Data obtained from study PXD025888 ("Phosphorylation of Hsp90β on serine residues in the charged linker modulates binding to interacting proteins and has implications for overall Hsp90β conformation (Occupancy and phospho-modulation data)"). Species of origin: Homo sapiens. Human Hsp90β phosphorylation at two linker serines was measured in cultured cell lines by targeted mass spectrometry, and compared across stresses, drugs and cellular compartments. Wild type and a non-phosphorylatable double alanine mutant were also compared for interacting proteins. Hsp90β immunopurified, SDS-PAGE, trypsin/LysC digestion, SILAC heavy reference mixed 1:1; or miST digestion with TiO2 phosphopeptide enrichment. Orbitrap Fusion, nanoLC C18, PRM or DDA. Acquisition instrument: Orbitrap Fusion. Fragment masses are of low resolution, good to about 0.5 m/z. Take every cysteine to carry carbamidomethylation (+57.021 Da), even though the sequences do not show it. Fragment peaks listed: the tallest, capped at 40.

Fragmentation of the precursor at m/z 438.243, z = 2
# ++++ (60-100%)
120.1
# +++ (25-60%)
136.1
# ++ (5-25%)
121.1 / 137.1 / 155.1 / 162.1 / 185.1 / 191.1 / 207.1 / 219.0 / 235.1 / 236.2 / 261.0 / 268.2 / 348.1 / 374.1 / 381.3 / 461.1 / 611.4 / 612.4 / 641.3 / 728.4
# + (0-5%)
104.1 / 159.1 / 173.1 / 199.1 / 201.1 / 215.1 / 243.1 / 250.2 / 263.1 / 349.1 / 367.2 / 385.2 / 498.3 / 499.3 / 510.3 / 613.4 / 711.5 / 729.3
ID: FSMEILK(+8.01)
How sure: 99%
Theoretical neutral mass: 874.4714 Da
Explained intensity: 27%
Bonds covered: 6 of 6
Observed mass: 874.471 Da
Explained peaks:
y1	155.1
y2	268.2
y3	381.3
y4	510.3
y5	641.3
y6	728.4
b2	235.1
y2-H2O	250.2
b3-H2O	348.1
a2	207.1
M immonium	104.1
y6 isotope	729.3